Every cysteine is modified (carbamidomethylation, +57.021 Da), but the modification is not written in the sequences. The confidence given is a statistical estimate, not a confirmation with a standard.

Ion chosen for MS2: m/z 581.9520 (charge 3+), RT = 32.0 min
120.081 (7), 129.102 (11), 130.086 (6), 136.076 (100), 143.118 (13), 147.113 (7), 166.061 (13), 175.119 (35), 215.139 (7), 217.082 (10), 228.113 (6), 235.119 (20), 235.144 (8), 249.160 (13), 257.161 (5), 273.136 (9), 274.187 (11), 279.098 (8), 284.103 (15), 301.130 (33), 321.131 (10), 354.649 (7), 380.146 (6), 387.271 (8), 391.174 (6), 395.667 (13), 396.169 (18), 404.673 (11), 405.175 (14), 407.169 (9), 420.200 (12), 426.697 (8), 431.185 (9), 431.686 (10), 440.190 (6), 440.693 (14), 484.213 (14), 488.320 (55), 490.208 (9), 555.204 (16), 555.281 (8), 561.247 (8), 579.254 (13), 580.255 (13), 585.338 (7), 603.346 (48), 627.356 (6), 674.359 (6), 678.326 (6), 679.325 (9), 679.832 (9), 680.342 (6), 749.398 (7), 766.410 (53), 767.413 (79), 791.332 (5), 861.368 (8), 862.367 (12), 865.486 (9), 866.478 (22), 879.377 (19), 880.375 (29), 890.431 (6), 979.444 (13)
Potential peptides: {"YHPHGDTAVYDTIVR": 0.99}
Theoretical neutral mass: 1742.8376 Da | Error: -2.0 ppm | Backbone bonds with an ion: 9 of 14 | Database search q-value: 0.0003 | Neutral mass: 1742.834 Da | Residues the ladder does not order: Y1-H2, P3-T7
Peaks accounted for: 136.08 imm(Y); 175.12 y1; 215.14 internal-TI; 217.08 internal-DT; 235.12 internal-HP; 257.16 y2-NH3; 273.14 a2; 274.19 y2; 279.10 internal-YD; 301.13 b2; 380.15 internal-YDT; 387.27 y3; 395.67 b7-H2O 2+; 404.67 b7 2+; 407.17 internal-PHGD; 431.19 b8-H2O 2+; 440.19 b8 2+; 488.32 y4; 579.25 internal-PHGDTA; 585.34 y5-H2O; 603.35 y5; 766.41 y6; 861.37 b8-H2O; 865.49 y7; 879.38 b8

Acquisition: The protein sample was treated with trypsin for digestion. Note that the data were acquired on Q Exactive Plus with HCD fragmentation.